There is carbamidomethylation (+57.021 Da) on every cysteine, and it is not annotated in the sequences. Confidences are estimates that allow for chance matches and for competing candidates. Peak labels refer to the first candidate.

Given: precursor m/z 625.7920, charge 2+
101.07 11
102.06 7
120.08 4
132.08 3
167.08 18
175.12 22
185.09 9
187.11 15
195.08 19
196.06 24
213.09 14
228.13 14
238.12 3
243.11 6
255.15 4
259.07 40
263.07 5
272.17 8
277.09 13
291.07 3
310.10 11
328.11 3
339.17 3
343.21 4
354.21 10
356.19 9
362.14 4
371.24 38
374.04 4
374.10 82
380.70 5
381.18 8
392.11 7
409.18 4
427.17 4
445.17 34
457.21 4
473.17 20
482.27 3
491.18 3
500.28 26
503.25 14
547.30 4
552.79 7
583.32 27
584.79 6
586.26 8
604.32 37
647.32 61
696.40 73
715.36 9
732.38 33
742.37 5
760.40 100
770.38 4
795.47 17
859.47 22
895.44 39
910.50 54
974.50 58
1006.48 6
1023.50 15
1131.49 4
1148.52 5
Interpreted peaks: 102.06 is a1, 175.12 is y1, 213.09 is b2-64, 259.07 is b2-18, 263.07 is int. M(+15.99)D, 277.09 is b2, 328.11 is b3-64, 354.21 is y3-17, 362.14 is int. M(+15.99)DV, 371.24 is y3, 374.10 is b3-18, 380.70 is y6^2, 392.11 is b3, 473.17 is b4-18, 482.27 is y4-18, 491.18 is b4, 500.28 is y4, 583.32 is y5-64, 586.26 is b5-18, 647.32 is y5, 696.40 is y6-64, 760.40 is y6, 795.47 is y7-64, 859.47 is y7, 910.50 is y8-64, 974.50 is y8
Plausible peptides:
#1 EM(+15.99)DVLM(+15.99)EPVR, probability 0.99
Calculated monoisotopic mass: 1249.5683 Da | Bond coverage: 7 of 9 | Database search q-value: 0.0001 | Protein match: Protein MSS51, mitochondrial (MSS51, P32335) | Residues whose order the peaks leave open: E1-M2, P8-V9
Likely also present: LNQYQGGFAPR (2+, m/z 625.82): 228.13 is b2, 272.17 is y2, 343.21 is y3, 356.19 is b3, 547.30 is y5, 604.32 is y6, 732.38 is y7, 895.44 is y8, 1023.50 is y9

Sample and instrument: Organism: Saccharomyces cerevisiae. Proteins were cut into peptides with trypsin. These spectra were measured on Orbitrap Exploris 480.